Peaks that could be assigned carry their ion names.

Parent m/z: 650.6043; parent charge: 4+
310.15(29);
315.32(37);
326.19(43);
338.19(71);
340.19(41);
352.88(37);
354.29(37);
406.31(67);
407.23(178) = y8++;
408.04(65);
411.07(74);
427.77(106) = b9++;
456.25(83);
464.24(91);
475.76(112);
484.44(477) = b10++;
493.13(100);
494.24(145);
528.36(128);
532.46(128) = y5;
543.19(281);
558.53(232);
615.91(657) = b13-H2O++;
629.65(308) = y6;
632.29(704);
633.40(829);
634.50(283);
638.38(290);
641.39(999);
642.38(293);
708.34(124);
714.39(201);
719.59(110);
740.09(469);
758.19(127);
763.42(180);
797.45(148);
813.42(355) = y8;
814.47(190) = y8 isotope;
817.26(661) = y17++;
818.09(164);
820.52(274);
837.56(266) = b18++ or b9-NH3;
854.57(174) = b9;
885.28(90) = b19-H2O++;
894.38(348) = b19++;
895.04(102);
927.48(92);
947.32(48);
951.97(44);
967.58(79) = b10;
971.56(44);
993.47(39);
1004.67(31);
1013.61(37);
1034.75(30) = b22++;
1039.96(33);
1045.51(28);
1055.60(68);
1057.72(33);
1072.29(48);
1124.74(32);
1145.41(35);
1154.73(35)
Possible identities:
- RPSANGTGILPSPTGPGILPSPAQGTR (prob. 45%)
- RPSANGTGLLPSPTGPGILPSPAQGTR (prob. 45%)
Measured neutral mass: 2598.388 Da

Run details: The biological source of the sample is Arabidopsis thaliana. Proteins were proteolysed with trypsin. The mass spectrometer was LTQ Orbitrap Velos. Fragment tolerance: 0.5 m/z.